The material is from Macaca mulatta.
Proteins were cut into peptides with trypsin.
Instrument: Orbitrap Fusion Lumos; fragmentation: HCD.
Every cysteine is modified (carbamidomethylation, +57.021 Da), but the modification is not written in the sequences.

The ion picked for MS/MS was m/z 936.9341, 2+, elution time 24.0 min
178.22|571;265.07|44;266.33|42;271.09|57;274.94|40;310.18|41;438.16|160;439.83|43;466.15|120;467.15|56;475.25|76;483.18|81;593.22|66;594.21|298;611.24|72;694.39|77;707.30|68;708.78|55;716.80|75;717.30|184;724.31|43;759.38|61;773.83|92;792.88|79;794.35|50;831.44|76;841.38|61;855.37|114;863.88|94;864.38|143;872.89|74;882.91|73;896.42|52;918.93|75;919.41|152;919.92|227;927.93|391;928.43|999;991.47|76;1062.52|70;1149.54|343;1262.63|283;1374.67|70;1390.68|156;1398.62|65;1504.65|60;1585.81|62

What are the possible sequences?
QCGHQISACHRDIYK
P(correct): 0.99

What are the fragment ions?
| m/z | ion |
|---|---|
| 271.09 | b2-H2O |
| 310.18 | y2 |
| 466.15 | b4-NH3 |
| 483.18 | b4 |
| 593.22 | b5-H2O |
| 594.21 | b5-NH3 |
| 611.24 | b5 |
| 694.39 | y5 |
| 707.30 | b6-NH3 |
| 716.80 | b12-H2O^2+ |
| 717.30 | b12-NH3^2+ |
| 724.31 | b6 |
| 773.83 | b13-NH3^2+ |
| 792.88 | y13^2+ |
| 831.44 | y6 |
| 855.37 | b14-NH3^2+ |
| 863.88 | b14^2+ |
| 864.38 | b8-H2O |
| 872.89 | y14^2+ |
| 927.93 | precursor-H2O^2+ |
| 928.43 | precursor-NH3^2+ |
| 991.47 | y7 |
| 1062.52 | y8 |
| 1149.54 | y9 |
| 1262.63 | y10 |
| 1390.68 | y11 |

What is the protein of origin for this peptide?
Plasma kallikrein (KLKB1, A0A1D5Q7U7), residues 103 to 117; number of other genes with the same peptide: 1.

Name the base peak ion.
The ion precursor-NH3^2+ accounts for m/z 928.43: the whole peptide after loss of ammonia.

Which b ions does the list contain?
b4, b5, b6 and b14.

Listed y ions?
y2, y5, y6, y7, y8, y9, y10, y11, y13 and y14.